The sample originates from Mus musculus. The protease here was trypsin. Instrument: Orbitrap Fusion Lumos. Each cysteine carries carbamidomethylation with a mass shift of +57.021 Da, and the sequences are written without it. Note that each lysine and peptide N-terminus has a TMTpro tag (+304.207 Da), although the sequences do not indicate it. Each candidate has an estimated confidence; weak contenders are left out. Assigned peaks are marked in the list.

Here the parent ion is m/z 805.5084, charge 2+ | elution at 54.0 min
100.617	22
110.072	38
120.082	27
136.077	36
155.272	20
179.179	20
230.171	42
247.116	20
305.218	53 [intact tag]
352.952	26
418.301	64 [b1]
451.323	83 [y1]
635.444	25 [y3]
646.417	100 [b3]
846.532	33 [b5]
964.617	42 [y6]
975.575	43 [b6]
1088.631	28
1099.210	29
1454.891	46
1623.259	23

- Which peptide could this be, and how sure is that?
  1. LLDLSELAK | 0.99

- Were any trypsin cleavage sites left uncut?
  None were missed.

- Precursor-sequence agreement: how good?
  m/z calculated: 805.5047. Resulting error: +4.7 ppm.